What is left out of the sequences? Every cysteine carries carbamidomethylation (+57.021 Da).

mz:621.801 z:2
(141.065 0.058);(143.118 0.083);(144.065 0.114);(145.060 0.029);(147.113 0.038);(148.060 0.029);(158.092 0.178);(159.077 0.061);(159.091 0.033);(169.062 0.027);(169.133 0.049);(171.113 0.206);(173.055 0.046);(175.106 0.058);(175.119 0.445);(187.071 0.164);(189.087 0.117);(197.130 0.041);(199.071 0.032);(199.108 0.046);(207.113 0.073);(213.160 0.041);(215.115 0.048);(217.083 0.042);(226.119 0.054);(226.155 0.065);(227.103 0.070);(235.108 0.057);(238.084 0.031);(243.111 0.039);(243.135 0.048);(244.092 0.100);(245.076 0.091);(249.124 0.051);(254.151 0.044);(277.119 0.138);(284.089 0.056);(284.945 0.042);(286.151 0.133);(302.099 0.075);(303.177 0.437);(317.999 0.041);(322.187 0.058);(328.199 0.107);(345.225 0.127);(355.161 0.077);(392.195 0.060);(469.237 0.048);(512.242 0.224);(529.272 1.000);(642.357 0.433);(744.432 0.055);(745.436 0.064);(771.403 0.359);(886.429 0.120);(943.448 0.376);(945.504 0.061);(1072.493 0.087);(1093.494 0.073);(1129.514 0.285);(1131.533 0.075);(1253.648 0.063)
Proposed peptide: LGEGDELPEQR
Estimated confidence: 0.99
Modifications: none
Chemical formula: C51H83N15O21
Explained intensity: 72%
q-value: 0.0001
Stretches of unproven order: P8-E9
Ion assignments: 143.118 a2+; 145.060 internal GD-CO; 158.092 y1-NH3+; 159.077 internal GE-CO; 169.062 internal GE-H2O; 171.113 b2+; 173.055 internal GD; 175.119 y1+; 187.071 internal GE; 199.108 internal PE-CO; 217.083 internal DE-CO; 227.103 internal PE; 243.135 internal EL; 244.092 internal GEG; 245.076 internal DE; 284.089 internal EGD-H2O; 286.151 y2-NH3+; 302.099 internal EGD; 303.177 y2+; 355.161 internal PEQ; 512.242 y4-NH3+; 529.272 y4+; 642.357 y5+; 771.403 y6+; 886.429 y7+; 943.448 y8+; 1072.493 y9+; 1129.514 y10+

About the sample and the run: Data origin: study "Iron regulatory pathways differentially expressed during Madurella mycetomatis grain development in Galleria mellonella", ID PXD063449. Sample origin: Madurella mycetomatis. Recorded for this sample: strain: MM55; material: mycelia; treatment: iron limitation; time: 7 days; medium: iron-deplete yeast nitrogen base with glucose and glutamine, pH 6.5; extract: SDS lysate, FASP tryptic digest. Protein digestion was performed with trypsin. Acquired on Q Exactive with HCD.